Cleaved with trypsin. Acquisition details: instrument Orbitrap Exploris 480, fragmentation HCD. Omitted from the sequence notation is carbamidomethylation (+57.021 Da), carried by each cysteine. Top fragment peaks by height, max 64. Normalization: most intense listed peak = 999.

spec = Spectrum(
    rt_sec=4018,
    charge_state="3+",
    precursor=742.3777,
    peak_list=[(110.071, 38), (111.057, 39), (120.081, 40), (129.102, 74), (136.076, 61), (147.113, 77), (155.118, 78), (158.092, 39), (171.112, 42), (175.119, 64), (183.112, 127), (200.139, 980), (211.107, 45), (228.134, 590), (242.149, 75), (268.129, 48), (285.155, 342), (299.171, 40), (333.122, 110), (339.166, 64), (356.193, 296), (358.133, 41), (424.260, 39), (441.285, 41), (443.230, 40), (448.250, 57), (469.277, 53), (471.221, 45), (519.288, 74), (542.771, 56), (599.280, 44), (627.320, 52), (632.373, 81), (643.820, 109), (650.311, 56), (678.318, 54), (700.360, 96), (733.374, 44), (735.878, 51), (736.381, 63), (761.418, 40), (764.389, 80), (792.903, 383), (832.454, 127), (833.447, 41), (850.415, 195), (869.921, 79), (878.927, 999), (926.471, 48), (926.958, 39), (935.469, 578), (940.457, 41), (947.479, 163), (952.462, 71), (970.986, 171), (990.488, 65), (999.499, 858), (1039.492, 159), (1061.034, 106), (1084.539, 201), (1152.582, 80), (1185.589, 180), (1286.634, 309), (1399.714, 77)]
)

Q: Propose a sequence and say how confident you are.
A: NLGALGDGGAITTHDAELATTAR - 99%

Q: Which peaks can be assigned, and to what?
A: 110.07 -> imm(H); 158.09 -> y1-NH3; 171.11 -> internal-LG; 175.12 -> y1; 200.14 -> a2; 211.11 -> b2-NH3; 228.13 -> b2; 242.15 -> internal-LGA; 268.13 -> b3-NH3; 285.16 -> b3; 299.17 -> internal-GALG; 339.17 -> b4-NH3; 356.19 -> b4; 441.29 -> a5; 448.25 -> y4; 469.28 -> b5; 519.29 -> y5; 542.77 -> y10^2+; 632.37 -> y6; 643.82 -> y12^2+; 700.36 -> y13^2+; 735.88 -> y14^2+; 736.38 -> y14^2+ 13C; 761.42 -> y7; 764.39 -> y15^2+; 792.90 -> y16^2+; 832.45 -> y8; 850.42 -> y17^2+; 869.92 -> y18-H2O^2+; 878.93 -> y18^2+; 926.47 -> y19-H2O^2+; 926.96 -> y19-NH3^2+; 935.47 -> y19^2+; 947.48 -> y9; 970.99 -> y20^2+; 990.49 -> b21^2+; 999.50 -> y21^2+; 1084.54 -> y10; 1185.59 -> y11; 1286.63 -> y12; 1399.71 -> y13
Another precursor seems to contribute: NAM[Oxidation]LSNM[Oxidation]ACSLIK/2 at m/z 742.85, with 147.11 -> y1; 333.12 -> b3; 952.46 -> y8; 1039.49 -> y9; 1152.58 -> y10